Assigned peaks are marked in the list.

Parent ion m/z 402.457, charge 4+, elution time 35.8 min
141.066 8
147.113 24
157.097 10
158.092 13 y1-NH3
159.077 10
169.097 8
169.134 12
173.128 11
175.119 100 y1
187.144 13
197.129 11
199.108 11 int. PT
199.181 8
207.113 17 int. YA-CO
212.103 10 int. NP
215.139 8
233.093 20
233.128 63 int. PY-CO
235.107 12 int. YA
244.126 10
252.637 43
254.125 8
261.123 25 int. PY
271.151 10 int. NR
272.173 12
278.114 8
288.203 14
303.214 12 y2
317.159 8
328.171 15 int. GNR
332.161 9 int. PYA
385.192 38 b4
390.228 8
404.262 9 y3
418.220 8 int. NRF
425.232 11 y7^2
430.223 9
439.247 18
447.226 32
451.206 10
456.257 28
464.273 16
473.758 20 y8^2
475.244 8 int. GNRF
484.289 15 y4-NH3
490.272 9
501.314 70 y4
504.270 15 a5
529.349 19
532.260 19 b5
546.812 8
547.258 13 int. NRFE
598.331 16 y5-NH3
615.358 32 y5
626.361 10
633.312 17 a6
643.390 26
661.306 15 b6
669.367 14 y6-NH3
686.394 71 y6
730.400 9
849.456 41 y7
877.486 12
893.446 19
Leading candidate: GGNRFEPYANPTKR
Estimated probability: 98%
Not ruled out: none close
Modifications: none | Chemical formula: C70H107N23O21 | Share of listed intensity explained: 60% | Backbone bonds with an ion: 10 of 13 | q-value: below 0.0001 | Protein match: Heterogeneous nuclear ribonucleoprotein M (HNRNPM, A0A9L0T5R9) | Neutral mass: 1605.799 Da | Order taken from the database: G1-R4

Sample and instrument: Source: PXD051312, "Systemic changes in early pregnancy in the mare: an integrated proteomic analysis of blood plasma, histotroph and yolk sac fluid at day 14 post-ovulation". The sample was taken from Equus caballus. Proteins were digested with trypsin. The peptide ions were fragmented by HCD.